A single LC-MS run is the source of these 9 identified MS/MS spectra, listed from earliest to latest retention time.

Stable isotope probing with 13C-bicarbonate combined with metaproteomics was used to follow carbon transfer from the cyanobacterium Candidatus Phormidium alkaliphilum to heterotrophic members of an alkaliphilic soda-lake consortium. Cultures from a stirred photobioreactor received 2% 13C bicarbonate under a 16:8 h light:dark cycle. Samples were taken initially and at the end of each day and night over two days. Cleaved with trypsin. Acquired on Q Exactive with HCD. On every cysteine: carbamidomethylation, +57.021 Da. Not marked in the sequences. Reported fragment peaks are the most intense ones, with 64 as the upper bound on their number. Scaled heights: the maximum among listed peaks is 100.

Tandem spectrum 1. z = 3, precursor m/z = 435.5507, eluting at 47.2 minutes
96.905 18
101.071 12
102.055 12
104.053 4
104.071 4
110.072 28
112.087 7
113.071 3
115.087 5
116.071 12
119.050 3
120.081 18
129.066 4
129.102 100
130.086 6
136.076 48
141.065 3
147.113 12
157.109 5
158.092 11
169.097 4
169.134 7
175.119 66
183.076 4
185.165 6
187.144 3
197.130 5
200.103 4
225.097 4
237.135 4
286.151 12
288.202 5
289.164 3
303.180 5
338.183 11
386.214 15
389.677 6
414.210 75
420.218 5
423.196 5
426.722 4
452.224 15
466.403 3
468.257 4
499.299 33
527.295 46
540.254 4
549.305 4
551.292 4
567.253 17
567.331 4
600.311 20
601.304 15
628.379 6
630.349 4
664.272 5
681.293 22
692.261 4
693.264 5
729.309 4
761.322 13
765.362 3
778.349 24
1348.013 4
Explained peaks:
y1 +R: 175.119
y2 +Y: 338.183
y3 +N: 452.224
y4 +D: 567.253
y5 +N: 681.293
y6 +P: 778.349
y6(2+): 389.677
b2 +RE: 286.151
b3 +Q: 414.210
b4 +L: 527.295
y1-H2O: 157.109
y1-NH3: 158.092
y5-NH3: 664.272
y6-NH3: 761.322
a3: 386.214
a4: 499.299
immonium Q: 101.071
immonium E: 102.055
immonium R-NH3: 112.087
immonium Y: 136.076
Proposed peptides:
1. REQLPNDNYR (99%)

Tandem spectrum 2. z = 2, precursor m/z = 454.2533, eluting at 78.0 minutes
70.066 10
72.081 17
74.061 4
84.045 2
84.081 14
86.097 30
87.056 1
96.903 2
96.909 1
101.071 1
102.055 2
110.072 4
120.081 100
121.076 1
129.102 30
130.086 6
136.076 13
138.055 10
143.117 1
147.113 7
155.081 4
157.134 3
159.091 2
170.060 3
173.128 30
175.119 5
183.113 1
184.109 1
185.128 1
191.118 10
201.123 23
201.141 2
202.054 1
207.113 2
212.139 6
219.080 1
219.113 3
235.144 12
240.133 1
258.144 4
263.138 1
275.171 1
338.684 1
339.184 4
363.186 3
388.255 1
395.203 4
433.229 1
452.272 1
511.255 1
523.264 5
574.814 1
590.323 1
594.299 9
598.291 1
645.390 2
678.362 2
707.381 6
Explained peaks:
y1 +R: 175.119
y3 +GY: 395.203
y4 +Q: 523.264
y5 +A: 594.299
y6 +L: 707.381
b2 +SL: 201.123
b2-H2O: 183.113
a2: 173.128
immonium Q-NH3: 84.045
immonium L/I: 86.097
immonium Q: 101.071
immonium Y: 136.076
Proposed peptides:
1. SLLAQGYR (99%)

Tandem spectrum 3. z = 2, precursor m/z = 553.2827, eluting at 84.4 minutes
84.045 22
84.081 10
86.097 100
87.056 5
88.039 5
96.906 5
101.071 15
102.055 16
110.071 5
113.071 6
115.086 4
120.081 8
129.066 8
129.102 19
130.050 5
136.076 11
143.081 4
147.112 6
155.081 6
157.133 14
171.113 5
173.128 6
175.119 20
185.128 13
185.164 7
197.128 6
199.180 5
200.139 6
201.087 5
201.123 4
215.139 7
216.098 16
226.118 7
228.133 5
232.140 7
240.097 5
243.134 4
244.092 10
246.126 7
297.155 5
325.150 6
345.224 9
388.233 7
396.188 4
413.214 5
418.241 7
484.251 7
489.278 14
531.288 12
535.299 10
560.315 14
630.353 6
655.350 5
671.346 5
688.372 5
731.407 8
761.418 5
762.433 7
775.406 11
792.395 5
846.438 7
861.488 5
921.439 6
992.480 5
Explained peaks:
y1 +R: 175.119
y2 +G: 232.140
y3 +L: 345.224
y5 +AD: 531.288
y6 +V: 630.353
y7 +T: 731.407
y10 +GGM(+15.99): 992.480
b2 +IG: 171.113
b3 +G: 228.133
a3: 200.139
immonium L/I: 86.097
immonium D: 88.039
Proposed peptides:
1. IGGM(+15.99)TVADLGR (90%)

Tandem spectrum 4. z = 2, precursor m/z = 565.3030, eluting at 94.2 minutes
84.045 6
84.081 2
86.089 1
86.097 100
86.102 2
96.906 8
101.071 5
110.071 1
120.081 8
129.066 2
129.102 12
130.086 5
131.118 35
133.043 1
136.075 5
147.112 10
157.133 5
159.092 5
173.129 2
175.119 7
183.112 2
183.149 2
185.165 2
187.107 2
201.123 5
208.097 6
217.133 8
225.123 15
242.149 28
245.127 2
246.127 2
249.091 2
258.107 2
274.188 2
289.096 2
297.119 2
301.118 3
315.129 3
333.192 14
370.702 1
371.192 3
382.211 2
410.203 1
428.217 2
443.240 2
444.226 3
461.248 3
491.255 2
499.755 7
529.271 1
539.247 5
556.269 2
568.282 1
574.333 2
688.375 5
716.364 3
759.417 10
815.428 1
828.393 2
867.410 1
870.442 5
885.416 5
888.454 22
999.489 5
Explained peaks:
y1 +K: 147.112
y2 +W: 333.192
y3 +Q: 461.248
y4 +L: 574.333
y5 +N: 688.375
y6 +A: 759.417
y7 +E: 888.454
b2 +LQ: 242.149
b3 +E: 371.192
b5 +AN: 556.269
y1-H2O: 129.102
y1-NH3: 130.086
y3-H2O: 443.240
y3-NH3: 444.226
y7-H2O: 870.442
y8-NH3: 999.489
y8-H2O(2+): 499.755
b2-NH3: 225.123
b5-NH3: 539.247
int. QE: 258.107
int. EAN-H2O: 297.119
int. EAN: 315.129
immonium E-H2O: 84.045
immonium K-NH3: 84.081
immonium L/I: 86.097
immonium Q: 101.071
immonium W: 159.092
Proposed peptides:
1. LQEANLQWK (99%)

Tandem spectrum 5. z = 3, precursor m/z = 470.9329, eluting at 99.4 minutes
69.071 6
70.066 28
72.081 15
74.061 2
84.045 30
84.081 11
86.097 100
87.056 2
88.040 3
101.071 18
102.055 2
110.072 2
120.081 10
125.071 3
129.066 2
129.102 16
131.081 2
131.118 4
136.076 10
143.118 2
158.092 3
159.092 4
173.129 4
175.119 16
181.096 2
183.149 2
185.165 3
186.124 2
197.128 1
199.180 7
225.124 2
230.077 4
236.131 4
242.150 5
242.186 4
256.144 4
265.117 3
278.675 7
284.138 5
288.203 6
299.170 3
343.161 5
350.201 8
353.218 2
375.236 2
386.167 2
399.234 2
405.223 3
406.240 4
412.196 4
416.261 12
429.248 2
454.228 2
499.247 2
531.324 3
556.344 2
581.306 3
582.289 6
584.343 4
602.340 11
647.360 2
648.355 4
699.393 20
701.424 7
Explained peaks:
y1 +R: 175.119
y2 +L: 288.203
y3 +Q: 416.261
y4 +W: 602.340
y5 +P: 699.393
y5(2+): 350.201
b2 +LK: 242.186
b4(2+) +ND: 236.131
b5 +I: 584.343
y1-NH3: 158.092
y3-NH3: 399.234
b4-NH3: 454.228
a5: 556.344
int. ND: 230.077
int. IQ: 242.150
int. PW-CO: 256.144
int. PW: 284.138
int. NDI: 343.161
int. QPW: 412.196
immonium P: 70.066
immonium Q-NH3: 84.045
immonium K-NH3: 84.081
immonium L/I: 86.097
immonium N: 87.056
immonium D: 88.040
immonium Q: 101.071
immonium W: 159.092
Proposed peptides:
1. LKNDIQPWQLR (99%)

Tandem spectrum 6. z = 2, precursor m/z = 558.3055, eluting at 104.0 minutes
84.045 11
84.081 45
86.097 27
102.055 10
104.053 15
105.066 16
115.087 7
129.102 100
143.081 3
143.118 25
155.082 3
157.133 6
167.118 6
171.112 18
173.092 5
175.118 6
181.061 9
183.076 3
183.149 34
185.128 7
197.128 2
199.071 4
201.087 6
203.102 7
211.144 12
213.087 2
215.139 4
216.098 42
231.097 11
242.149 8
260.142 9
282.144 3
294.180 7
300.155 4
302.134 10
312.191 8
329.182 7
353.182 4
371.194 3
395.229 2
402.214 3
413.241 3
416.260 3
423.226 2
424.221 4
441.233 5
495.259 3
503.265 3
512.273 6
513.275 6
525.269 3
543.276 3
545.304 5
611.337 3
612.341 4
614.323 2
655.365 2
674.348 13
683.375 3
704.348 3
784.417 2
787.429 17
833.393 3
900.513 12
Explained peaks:
y1 +R: 175.118
y3 +LQ: 416.260
y4 +E: 545.304
y5 +E: 674.348
y6 +L: 787.429
y7 +I: 900.513
b2 +SQ: 216.098
b3 +I: 329.182
b2-NH3: 199.071
int. ELQ-H2O: 353.182
int. ELQ: 371.194
immonium E-H2O: 84.045
immonium L/I: 86.097
immonium E: 102.055
Proposed peptides:
1. SQILEELQR (99%)

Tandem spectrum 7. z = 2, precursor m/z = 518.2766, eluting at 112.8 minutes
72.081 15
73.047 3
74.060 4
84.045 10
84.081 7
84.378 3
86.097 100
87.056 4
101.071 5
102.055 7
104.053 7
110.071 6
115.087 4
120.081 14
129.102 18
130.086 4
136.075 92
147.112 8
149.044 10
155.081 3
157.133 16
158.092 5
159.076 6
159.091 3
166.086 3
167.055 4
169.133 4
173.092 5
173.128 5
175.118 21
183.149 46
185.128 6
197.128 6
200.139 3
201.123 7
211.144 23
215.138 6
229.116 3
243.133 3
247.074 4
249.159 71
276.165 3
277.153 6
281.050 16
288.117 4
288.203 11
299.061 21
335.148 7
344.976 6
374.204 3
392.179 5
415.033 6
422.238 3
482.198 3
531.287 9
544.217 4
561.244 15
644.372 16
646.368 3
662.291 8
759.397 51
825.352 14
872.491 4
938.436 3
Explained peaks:
y1 +R: 175.118
y2 +I: 288.203
y4 +NE: 531.287
y5 +L: 644.372
y6 +D: 759.397
y7 +I: 872.491
b2 +YI: 277.153
b3 +D: 392.179
y1-NH3: 158.092
a2: 249.159
int. ID-CO: 201.123
int. EI-CO: 215.138
int. ID: 229.116
int. EI: 243.133
immonium E-H2O: 84.045
immonium L/I: 86.097
immonium N: 87.056
immonium E: 102.055
immonium Y: 136.075
Proposed peptides:
1. YIDLNEIR (99%)

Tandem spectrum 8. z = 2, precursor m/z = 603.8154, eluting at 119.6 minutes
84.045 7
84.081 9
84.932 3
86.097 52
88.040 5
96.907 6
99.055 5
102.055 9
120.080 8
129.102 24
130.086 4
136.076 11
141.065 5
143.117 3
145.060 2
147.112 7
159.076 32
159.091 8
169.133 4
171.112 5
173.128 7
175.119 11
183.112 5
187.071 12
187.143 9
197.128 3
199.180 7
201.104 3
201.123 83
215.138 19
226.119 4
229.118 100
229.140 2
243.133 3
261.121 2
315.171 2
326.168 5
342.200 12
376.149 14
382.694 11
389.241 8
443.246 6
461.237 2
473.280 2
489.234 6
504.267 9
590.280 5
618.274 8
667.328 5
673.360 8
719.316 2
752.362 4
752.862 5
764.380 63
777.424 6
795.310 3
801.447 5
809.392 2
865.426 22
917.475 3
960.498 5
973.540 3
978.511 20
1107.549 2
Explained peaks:
y1 +K: 147.112
y3 +LE: 389.241
y4 +D: 504.267
y5 +Y: 667.328
y6 +P: 764.380
y6(2+): 382.694
y7 +T: 865.426
y8 +L: 978.511
y9 +E: 1107.549
b2 +VE: 229.118
b3 +L: 342.200
b4 +T: 443.246
y1-H2O: 129.102
y1-NH3: 130.086
y8-H2O: 960.498
a2: 201.123
int. LT-CO: 187.143
int. LT-H2O: 197.128
int. LT: 215.138
int. EL: 243.133
int. PY: 261.121
int. PYD: 376.149
int. PYDL: 489.234
int. PYDLE: 618.274
immonium E-H2O: 84.045
immonium K-NH3: 84.081
immonium L/I: 86.097
immonium D: 88.040
immonium E: 102.055
immonium Y: 136.076
Proposed peptides:
1. VELTPYDLEK (99%)

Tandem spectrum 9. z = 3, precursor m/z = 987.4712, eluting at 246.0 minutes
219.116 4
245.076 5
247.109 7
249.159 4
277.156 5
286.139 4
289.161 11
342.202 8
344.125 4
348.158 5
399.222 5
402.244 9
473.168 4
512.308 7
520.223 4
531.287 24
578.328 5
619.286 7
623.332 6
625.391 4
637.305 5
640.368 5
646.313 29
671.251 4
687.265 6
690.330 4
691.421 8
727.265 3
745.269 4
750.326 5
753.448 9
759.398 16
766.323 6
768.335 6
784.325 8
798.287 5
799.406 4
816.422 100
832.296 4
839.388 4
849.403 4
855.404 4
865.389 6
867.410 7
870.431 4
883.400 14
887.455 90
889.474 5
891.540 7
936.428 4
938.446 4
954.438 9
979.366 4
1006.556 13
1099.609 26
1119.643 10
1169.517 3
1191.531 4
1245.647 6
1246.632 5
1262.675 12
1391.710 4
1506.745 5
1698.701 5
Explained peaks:
y2 +NR: 289.161
y3 +I: 402.244
y4 +E: 531.287
y5 +D: 646.313
y6 +I: 759.398
y7 +G: 816.422
y8 +A: 887.455
y10 +LV: 1099.609
y11 +Y: 1262.675
y12 +E: 1391.710
y13 +D: 1506.745
b2 +M(+15.99)V: 247.109
b3 +T: 348.158
b5 +YC: 671.251
b7 +LV: 883.400
b8 +A: 954.438
b11 +GGT: 1169.517
b16: 1698.701
y8-NH3: 870.431
y11-NH3: 1245.647
y11-NH3(2+): 623.332
y17-NH3(2+): 938.446
b6-H2O: 766.323
b7-H2O: 865.389
b8-H2O: 936.428
a2: 219.116
a7: 855.404
int. DE: 245.076
int. YL-CO: 249.159
int. YL: 277.156
int. GID: 286.139
int. PMD: 344.125
int. PMDE: 473.168
Proposed peptides:
1. M(+15.99)VTYCLVAGGTGPMDEYLVAGIDEINR (90%)